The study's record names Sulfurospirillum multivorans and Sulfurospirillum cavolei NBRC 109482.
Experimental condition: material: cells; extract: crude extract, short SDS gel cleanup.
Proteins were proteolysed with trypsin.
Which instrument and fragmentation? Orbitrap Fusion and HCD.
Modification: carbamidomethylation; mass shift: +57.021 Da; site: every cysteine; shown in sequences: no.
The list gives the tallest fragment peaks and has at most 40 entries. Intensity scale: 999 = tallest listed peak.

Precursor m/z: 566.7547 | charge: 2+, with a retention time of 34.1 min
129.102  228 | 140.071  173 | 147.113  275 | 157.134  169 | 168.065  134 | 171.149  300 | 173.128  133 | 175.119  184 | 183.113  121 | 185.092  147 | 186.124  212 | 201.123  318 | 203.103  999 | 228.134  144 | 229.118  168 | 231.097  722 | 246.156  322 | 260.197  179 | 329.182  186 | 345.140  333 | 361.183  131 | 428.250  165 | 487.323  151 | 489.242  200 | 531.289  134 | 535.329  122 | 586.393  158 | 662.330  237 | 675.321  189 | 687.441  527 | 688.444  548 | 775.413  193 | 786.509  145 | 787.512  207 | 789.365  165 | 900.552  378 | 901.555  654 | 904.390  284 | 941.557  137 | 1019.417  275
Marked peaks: 175.119 y1 +R; 246.156 y2 +A; 361.183 y3 +D; 489.242 y4 +Q; 675.321 y5 +W; 789.365 y6 +N; 904.390 y7 +D; 1019.417 y8 +D; 229.118 b2 +LD; 201.123 a2
Rank 1: LDDNWQDAR
Confidence: 0.99
Theoretical neutral mass: 1131.4945 Da
From protein: Peroxiredoxin-like protein (SMUL_1923, A0AA86DYF0)
Taxon: Sulfurospirillum multivorans
Order not fixed by the main ion series: none
Likely also present: TENVTVQVIK [z=2] - 147.113 y1; 231.097 b2; 260.197 y2; 345.140 b3; 487.323 y4; 586.393 y5; 687.441 y6; 786.509 y7; 900.552 y8